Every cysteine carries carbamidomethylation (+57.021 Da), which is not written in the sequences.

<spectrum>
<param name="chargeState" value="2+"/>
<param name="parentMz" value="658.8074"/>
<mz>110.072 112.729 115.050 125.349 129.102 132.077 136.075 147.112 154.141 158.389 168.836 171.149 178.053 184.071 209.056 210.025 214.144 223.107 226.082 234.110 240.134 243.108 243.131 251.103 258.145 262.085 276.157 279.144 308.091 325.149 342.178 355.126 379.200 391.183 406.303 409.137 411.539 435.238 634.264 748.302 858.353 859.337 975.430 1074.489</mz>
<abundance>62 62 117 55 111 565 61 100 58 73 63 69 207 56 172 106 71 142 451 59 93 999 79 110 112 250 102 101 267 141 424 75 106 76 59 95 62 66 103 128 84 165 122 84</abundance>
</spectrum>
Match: NQVVQNENDEK
ID confidence: 99%
Mass error: -0.1 ppm
Share of listed intensity explained: 49%
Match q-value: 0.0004
Protein: Meiosis-specific nuclear structural protein 1 (Mns1, Q61884)
Position in protein: 40-50
Organism: Mus musculus
Observed mass: 1315.600 Da
Residues whose order the peaks leave open: N1-Q2, V4-Q5, E7-N8
Matched peaks: 129.102 y(1)-H2O, 147.112 y(1), 226.082 b(2)-NH3, 243.108 b(2), 258.145 y(2)-H2O, 276.157 y(2), 325.149 b(3)-NH3, 342.178 b(3), 391.183 y(3), 634.264 y(5), 748.302 y(6), 858.353 y(7)-H2O, 859.337 y(7)-NH3, 975.430 y(8), 1074.489 y(9)

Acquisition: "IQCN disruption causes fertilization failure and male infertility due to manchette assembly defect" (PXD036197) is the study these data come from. Sample species: Mus musculus. Recorded for this sample: strain: C57BL/6J; material: testis; time: 8 weeks of age; extract: calmodulin immunoprecipitation eluate. Digested with trypsin. Acquisition instrument: Q Exactive HF. Charge deconvolution was applied to those fragments whose charge was readable.